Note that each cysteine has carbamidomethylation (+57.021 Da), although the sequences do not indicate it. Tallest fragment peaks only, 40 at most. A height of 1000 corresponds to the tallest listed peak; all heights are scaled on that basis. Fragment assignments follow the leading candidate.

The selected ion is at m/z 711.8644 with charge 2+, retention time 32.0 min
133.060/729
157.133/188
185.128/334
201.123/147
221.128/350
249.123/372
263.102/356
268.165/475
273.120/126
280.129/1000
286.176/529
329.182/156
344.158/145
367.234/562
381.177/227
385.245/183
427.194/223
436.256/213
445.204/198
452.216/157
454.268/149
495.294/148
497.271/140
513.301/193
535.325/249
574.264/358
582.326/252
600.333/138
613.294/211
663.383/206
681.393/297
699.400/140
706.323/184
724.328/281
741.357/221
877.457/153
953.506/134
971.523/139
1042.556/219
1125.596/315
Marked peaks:
| m/z | ion |
|---|---|
| 133.060 | y_1 |
| 157.133 | a_2 |
| 185.128 | b_2 |
| 201.123 | int. TV |
| 221.128 | int. TF-CO |
| 249.123 | int. TF |
| 263.102 | y_2-NH3 |
| 268.165 | b_3-H2O |
| 273.120 | int. GSQ |
| 280.129 | y_2 |
| 286.176 | b_3 |
| 329.182 | int. TVQ |
| 344.158 | int. GSQA |
| 367.234 | b_4-H2O |
| 381.177 | y_3 |
| 385.245 | b_4 |
| 452.216 | y_4 |
| 495.294 | b_5-H2O |
| 513.301 | b_5 |
| 582.326 | b_6-H2O |
| 600.333 | b_6 |
| 681.393 | b_7-H2O |
| 699.400 | b_7 |
| 706.323 | y_7-H2O |
| 724.328 | y_7 |
| 953.506 | b_10-H2O |
| 971.523 | b_10 |
| 1042.556 | b_11 |
| 1125.596 | b_12-H2O |
Putative peptide: ALTVQSVGSQATFN (0.99)
Modified residues: none
Calculated monoisotopic mass: 1421.7151 Da
Bonds covered: 10 of 13
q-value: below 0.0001
Protein's organism: Ferrimicrobium acidiphilum

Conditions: Sample species: Ferrimicrobium acidiphilum DSM 19497. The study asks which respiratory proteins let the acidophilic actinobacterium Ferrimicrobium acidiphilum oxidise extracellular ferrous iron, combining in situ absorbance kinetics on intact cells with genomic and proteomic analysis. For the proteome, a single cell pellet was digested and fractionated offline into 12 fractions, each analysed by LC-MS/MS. The sample: strain: DSM 19497; material: cells. The sample was digested using trypsin. Fragmentation was carried out by HCD, with Orbitrap Fusion as the instrument.